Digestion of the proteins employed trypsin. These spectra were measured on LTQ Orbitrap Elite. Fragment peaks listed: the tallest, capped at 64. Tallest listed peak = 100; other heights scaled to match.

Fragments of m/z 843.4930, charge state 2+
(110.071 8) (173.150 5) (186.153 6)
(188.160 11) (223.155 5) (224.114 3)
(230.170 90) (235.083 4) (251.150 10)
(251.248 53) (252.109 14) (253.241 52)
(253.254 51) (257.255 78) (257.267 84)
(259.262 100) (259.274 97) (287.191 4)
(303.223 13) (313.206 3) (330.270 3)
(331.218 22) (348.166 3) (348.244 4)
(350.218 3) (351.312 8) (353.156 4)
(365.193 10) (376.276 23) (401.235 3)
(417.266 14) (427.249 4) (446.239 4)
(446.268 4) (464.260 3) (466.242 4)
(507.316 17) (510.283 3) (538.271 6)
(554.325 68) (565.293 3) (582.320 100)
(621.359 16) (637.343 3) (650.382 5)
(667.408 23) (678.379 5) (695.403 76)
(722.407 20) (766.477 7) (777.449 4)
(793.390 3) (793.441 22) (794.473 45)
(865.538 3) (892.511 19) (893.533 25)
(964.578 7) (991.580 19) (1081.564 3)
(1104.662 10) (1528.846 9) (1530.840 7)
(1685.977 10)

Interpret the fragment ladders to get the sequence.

Precursor m/z 843.4930, charge 2+, neutral mass 1684.971 Da.

y ions: C-terminus first, starting mass water plus a proton (19.018):
y1 376.276: +357.258 = K(+229.16)
y2 507.316: +131.040 = M
y3 621.359: +114.043 = N
y4 722.407: +101.048 = T
y5 793.441: +71.034 = A
y6 892.511: +99.070 = V
y7 991.580: +99.069 = V
y8 1104.662: +113.082 = L/I
From the last y ion to the intact peptide (MH+): 581.32 = a gap (residues unknown)

The b series goes from the N-terminus, and its starting value is a proton (1.007):
b1 331.218: +330.211 = T with the terminal +229.16
b3 582.320: +251.102 = a gap consistent with H + N
b4 695.403: +113.083 = L/I
b5 794.473: +99.070 = V
b6 893.533: +99.060 = V
b7 964.578: +71.045 = A

So far the sequence reads (tmt)-T(251.102 Da)LVVATNMK(tmt), with masses in place of the unread parts. L is written for L/I.

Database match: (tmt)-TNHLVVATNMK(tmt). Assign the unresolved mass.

251.102: NH, 251.102 by calculation
The peptide's calculated mass is 1684.970 Da.

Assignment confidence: 99%
Fragment matches:
ion	m/z
imm. H	110.071
internal HL-CO	223.155
internal NH-CO	224.114
whole tag	230.170
internal HL	251.150
internal NH	252.109
a1	303.223
b1	331.218
internal HLV	350.218
internal NHL	365.193
y1	376.276
a2	417.266
b2-H2O	427.249
internal NHLV	464.260
y2	507.316
a3	554.325
b3-NH3	565.293
b3	582.320
y3	621.359
a4	667.408
b4	695.403
y4	722.407
a5	766.477
b5-NH3	777.449
y5	793.441
b5	794.473
y6	892.511
b6	893.533
b7	964.578
y7	991.580
y8	1104.662
precursor	1685.977